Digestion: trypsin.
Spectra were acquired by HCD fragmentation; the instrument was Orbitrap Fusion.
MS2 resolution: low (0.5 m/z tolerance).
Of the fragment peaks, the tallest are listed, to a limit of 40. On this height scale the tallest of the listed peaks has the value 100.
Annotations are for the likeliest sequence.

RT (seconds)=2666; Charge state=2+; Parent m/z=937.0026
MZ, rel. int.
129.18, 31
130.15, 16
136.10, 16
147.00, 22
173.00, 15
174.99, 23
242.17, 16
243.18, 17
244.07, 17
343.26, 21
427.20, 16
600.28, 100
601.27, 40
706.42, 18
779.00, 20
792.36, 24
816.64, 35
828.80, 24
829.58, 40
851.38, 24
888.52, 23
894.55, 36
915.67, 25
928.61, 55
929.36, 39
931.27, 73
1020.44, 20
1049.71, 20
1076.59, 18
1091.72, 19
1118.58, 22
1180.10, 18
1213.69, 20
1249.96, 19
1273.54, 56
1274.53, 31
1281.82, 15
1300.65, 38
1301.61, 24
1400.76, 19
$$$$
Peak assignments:
147.00 y1 +K
600.28 y5
1076.59 y9
1213.69 y10 +H
1300.65 y11 +S
816.64 y14^2+ +TMV
242.17 b2 +LQ
343.26 b3 +T
1273.54 b11
129.18 y1-H2O
243.18 y2-NH3
601.27 y5 M+1
1274.53 b11 M+1
1301.61 y11 M+1
Rank 1: LQTMVSHFTIDPSRIK 99%
Chemical formula: C83H137N23O24S
Theoretical neutral mass: 1871.9928 Da
Precursor error: -1.1 ppm
Explained intensity: 42%
Cleavages seen: 7 of 15
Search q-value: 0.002
Neutral mass: 1871.991 Da
Residues whose order the peaks leave open: L1-Q2, M4-V5, F8-D11, P12-I15